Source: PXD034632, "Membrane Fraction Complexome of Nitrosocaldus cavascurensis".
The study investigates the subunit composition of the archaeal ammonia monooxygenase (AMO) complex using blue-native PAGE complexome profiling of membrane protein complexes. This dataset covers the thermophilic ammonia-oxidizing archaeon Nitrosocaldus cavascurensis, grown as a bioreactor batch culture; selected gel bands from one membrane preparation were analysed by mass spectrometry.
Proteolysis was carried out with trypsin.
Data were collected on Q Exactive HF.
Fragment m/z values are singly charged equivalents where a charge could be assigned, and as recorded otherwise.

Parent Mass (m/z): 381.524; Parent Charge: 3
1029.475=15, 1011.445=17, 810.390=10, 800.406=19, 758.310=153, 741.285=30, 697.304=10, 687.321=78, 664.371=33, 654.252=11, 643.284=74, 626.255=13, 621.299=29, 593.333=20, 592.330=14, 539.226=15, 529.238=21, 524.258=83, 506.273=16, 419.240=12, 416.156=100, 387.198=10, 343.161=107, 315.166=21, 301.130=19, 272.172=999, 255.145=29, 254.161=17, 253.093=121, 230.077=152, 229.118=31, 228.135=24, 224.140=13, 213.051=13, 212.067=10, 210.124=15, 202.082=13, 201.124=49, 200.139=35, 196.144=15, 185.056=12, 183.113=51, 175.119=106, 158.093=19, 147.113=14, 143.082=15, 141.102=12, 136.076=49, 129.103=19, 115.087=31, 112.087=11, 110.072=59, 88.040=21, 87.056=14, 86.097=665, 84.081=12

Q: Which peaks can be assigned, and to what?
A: y1 = 175.119, y2 = 272.172, y3 = 387.198, y4 = 524.258, y5 = 687.321, y6 = 800.406, y8 = 1029.475, b2 = 229.118, b3 = 343.161, y1-17 = 158.093, y2-18 = 254.161, y2-17 = 255.145, a2 = 201.124, a3 = 315.166, int NL-28 = 200.139, int DN-28 = 202.082, int NL = 228.135, int DN = 230.077, int HD = 253.093, int YH = 301.130, int YHD = 416.156, int LYHD = 529.238, Imm-L/I = 86.097, Imm-N = 87.056, Imm-D = 88.040, Imm-H = 110.072, Imm-R-17 = 112.087, Imm-Y = 136.076

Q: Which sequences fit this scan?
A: LDNLYHDPR 99%